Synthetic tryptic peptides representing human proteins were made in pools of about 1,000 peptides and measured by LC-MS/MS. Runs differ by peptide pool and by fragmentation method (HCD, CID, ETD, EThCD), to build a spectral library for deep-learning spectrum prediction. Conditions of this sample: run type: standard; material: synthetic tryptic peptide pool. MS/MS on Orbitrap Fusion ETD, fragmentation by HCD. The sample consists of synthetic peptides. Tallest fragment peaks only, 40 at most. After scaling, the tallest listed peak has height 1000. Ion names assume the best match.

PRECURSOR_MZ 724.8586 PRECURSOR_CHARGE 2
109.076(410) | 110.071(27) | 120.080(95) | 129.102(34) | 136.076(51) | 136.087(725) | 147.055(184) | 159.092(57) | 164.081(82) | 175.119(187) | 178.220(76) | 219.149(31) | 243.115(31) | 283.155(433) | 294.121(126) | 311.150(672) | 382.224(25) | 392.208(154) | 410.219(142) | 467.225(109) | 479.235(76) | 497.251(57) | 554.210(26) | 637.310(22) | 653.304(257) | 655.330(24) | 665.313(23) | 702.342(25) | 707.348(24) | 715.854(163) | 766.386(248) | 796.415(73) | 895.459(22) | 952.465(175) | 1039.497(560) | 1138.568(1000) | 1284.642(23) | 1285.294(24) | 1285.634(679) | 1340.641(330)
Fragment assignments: 110.071 (immonium H) | 120.080 (immonium F) | 136.076 (immonium Y) | 136.087 (a1) | 159.092 (immonium W) | 164.081 (b1) | 175.119 (y1) | 283.155 (a2) | 311.150 (b2) | 382.224 (a3) | 392.208 (b3-H2O) | 410.219 (b3) | 467.225 (y3) | 479.235 (b4-H2O) | 497.251 (b4) | 653.304 (y4) | 665.313 (b5-H2O) | 715.854 (precursor-H2O(2+)) | 766.386 (y5) | 796.415 (b6) | 952.465 (y6) | 1039.497 (y7) | 1138.568 (y8) | 1285.634 (y9)
Peptide: [Delta:H(2)C(2)]-HFVSWLWYER (80%); else none of these (20%)